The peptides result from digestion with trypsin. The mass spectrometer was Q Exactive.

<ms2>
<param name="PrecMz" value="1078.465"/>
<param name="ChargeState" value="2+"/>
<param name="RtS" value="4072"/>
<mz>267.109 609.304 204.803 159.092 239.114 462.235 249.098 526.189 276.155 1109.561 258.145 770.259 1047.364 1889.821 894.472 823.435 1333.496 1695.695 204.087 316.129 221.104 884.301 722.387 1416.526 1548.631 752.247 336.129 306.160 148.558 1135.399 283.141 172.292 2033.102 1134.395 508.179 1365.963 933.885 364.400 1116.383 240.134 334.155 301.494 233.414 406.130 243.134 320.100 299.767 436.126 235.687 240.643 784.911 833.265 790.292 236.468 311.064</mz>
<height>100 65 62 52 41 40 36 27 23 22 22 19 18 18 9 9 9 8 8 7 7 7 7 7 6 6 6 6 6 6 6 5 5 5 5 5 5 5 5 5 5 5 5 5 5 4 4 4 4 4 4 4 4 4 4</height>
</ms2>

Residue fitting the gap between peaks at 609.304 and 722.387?
The gap comes to 113.083. The residue that fits is leucine or isoleucine (L/I), residue mass 113.084.

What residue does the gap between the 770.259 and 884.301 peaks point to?
The two peaks differ by 114.042; this matches asparagine (N), residue mass 114.043.

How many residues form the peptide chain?
Residue count: 18.

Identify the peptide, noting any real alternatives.
HESGDEDNYSQATIFWEK (prob. 99%)

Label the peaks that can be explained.
267.109 b2 | 609.304 y4 | 159.092 Imm-W | 239.114 a2 | 462.235 y3 | 249.098 b2-H2O | 526.189 b5 | 276.155 y2 | 1109.561 y9 | 258.145 y2-H2O | 770.259 b7 | 1047.364 b9 | 1889.821 y16 | 894.472 y7 | 823.435 y6 | 1333.496 b12 | 316.129 WE internal | 884.301 b8 | 722.387 y5 | 1416.526 b13-H2O | 752.247 b7-H2O | 336.129 b3-H2O | 306.160 FW-CO internal | 1135.399 b10 isotope | 1134.395 b10 | 508.179 b5-H2O | 1116.383 b10-H2O | 334.155 FW internal

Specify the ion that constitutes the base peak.
m/z 267.109 corresponds to b2, i.e. the first 2 residues (HE), charge 1+.

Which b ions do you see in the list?
b2, b5, b7, b8, b9, b10 and b12.

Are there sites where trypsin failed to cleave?
None present.

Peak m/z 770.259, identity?
The m/z 770.259 peak is b7, meaning the first 7 residues (HESGDED), charge 1+.